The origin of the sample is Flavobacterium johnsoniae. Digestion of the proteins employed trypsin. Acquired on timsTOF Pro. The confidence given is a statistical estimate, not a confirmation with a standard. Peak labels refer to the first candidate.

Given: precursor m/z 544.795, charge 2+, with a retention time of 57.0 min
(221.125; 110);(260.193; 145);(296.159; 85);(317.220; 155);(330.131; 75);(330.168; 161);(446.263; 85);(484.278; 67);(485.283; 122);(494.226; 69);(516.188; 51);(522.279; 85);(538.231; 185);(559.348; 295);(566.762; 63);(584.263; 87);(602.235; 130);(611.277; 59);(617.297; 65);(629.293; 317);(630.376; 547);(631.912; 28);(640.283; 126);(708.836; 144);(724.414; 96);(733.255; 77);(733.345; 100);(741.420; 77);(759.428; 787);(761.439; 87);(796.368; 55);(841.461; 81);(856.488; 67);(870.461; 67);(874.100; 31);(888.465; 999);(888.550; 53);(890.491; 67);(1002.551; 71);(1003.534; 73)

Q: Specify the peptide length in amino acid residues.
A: It contains 10 residues.

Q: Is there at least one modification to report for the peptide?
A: No, there is none to report.

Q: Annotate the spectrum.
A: 317.220 is y_3 +GIK; 446.263 is y_4 +E; 559.348 is y_5 +I; 759.428 is y_7 +EA; 888.465 is y_8 +E; 330.168 is b_3 +SLE; 741.420 is y_7-H2O; 870.461 is y_8-H2O; 330.131 is int(EEA)

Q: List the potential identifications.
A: SLEEAIEGIK
Confidence in the match: 99%

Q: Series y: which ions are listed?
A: y3, y4, y5, y7 and y8.

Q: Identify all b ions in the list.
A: b3.